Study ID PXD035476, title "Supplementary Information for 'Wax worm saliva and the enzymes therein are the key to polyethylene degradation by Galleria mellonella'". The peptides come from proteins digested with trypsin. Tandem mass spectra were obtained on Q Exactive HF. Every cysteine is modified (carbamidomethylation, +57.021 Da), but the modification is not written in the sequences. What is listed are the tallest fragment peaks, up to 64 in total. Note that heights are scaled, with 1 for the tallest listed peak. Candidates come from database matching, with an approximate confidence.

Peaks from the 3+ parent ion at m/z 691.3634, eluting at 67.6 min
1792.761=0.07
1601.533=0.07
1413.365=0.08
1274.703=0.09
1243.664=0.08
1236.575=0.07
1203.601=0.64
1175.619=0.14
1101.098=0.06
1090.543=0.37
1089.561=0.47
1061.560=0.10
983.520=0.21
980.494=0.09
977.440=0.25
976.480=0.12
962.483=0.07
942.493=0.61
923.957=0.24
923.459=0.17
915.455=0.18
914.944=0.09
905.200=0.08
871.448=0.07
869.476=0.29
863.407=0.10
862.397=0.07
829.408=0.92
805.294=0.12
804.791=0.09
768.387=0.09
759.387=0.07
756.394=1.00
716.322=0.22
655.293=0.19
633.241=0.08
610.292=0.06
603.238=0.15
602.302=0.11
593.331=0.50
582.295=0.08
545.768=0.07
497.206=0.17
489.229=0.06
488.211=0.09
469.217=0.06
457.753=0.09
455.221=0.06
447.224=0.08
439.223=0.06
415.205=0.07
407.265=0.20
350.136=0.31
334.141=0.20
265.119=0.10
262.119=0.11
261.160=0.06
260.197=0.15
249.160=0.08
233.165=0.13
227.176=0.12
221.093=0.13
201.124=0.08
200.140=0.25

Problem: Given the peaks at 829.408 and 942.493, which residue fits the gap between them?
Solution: Difference 113.085, in line with leucine or isoleucine (L/I) (residue mass 113.084).

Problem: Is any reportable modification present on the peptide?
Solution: No, none.

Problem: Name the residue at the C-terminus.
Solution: K = lysine.

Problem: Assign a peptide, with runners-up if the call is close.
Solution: LLDDRTDLFNIYGEFIK (confident, 99%)

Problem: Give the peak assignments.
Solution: {"int YG": 221.093, "b2": 227.176, "int LF-28": 233.165, "y2": 260.197, "int LF": 261.160, "int FN": 262.119, "int GEF": 334.141, "int YGE": 350.136, "y3": 407.265, "b7^2+": 415.205, "b4-18": 439.223, "int GEFI": 447.224, "int DDRT": 488.211, "int YGEF": 497.206, "y5": 593.331, "b10^2+": 602.302, "y6": 756.394, "b7": 829.408, "y7": 869.476, "y15-17^2+": 914.944, "y15^2+": 923.459, "y15^2+ M+1": 923.957, "b8": 942.493, "y8": 983.520, "a9": 1061.560, "b9": 1089.561, "b10": 1203.601, "y10": 1243.664}

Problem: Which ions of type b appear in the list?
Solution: b2, b7, b8, b9 and b10.

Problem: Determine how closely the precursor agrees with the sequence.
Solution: Theoretical m/z 691.3615; mass error +2.8 ppm.

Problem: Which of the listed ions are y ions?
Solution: y2, y3, y5, y6, y7, y8, y10 and y15.